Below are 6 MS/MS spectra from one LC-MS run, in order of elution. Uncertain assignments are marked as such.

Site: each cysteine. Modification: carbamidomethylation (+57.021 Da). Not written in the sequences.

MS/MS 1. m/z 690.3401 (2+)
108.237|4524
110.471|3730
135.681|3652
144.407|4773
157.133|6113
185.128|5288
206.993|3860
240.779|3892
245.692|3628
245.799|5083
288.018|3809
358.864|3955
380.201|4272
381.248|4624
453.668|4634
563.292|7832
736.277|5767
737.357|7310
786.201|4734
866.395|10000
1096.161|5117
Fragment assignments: {"a2": 157.133, "b2": 185.128, "y4": 563.292, "y6": 737.357, "y7": 866.395}
Best candidate: LASEIESSPQYR, probable, 90%

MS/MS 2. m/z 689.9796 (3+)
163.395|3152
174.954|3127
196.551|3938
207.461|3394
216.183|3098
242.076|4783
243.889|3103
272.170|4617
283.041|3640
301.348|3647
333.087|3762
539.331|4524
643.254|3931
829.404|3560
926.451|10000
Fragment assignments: {"y2": 272.170, "b3": 333.087, "y7": 829.404, "y8": 926.451}
Best candidate: GDCVPGEQVAEPTTEPEPR, possible, 60%

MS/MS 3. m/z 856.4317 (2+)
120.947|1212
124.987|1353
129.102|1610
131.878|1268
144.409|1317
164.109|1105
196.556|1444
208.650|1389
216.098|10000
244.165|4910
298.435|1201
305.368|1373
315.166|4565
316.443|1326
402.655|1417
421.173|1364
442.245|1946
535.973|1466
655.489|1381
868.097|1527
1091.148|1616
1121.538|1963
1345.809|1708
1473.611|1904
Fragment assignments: {"y1-H2O": 129.102, "b2": 216.098, "y2": 244.165, "b3": 315.166, "y10": 1121.538}
Best candidate: TNVLYELAQYASDPK, probable, 90%

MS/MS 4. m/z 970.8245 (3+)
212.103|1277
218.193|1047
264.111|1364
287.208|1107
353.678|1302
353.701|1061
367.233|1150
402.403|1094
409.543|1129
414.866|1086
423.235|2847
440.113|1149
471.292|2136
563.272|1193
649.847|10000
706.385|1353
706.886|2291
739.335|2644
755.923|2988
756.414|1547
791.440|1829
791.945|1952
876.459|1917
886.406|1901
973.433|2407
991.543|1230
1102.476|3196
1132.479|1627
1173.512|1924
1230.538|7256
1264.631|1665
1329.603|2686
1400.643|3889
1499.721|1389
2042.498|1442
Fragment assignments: {"b4": 423.235, "b12(2+)": 649.847, "b13(2+)": 706.385, "b13(2+) isotope": 706.886, "y6": 739.335, "b14(2+)": 755.923, "b15(2+)": 791.440, "b15(2+) isotope": 791.945, "y7": 886.406, "y8": 973.433, "y9": 1102.476, "y10": 1173.512, "y11": 1230.538, "y12": 1329.603, "y13": 1400.643, "y14": 1499.721}
Best candidate: TIAHPLLHSVNDIVAVGAESFYATNDR, probable, 90%

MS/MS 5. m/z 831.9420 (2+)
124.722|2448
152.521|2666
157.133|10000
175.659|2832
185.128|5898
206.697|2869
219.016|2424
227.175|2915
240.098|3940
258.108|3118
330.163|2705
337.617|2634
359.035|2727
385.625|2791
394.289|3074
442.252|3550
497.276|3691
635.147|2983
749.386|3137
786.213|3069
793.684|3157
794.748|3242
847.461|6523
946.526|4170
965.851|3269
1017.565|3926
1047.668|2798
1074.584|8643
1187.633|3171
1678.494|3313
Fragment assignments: {"a2": 157.133, "b2": 185.128, "y7": 847.461, "y8": 946.526, "y9": 1017.565, "y10": 1074.584}
Best candidate: AIEQFGAVVEDLLMK, probable, 90%

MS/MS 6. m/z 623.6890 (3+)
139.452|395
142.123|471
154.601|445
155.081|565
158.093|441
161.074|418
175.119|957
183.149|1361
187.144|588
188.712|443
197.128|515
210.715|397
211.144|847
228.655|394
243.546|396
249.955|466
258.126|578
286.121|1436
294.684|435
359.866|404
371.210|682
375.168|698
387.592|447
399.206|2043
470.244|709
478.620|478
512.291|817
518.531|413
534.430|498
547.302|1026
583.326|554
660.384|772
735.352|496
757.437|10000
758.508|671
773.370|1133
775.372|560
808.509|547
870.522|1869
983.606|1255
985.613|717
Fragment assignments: {"int. PG": 155.081, "y1-NH3": 158.093, "y1": 175.119, "int. LP-CO": 183.149, "a2": 187.144, "b2-H2O": 197.128, "int. LP": 211.144, "int. PGM": 286.121, "int. TMAA": 375.168, "b4-H2O": 399.206, "b5-H2O": 470.244, "int. PGMII": 512.291, "y4": 547.302, "int. PIIMQ": 583.326, "y5": 660.384, "y6": 757.437, "b8": 773.370, "y7": 870.522, "y8": 983.606}
Best candidate: ITMAAPGMIILPIIMQR, probable, 90%

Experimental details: The sample was sourced from Sparus aurata. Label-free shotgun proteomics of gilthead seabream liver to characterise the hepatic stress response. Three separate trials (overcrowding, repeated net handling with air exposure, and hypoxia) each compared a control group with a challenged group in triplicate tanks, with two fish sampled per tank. The sample: material: liver; trial: net handling; time: 45 days. Protease: trypsin. Data were collected on Q Exactive.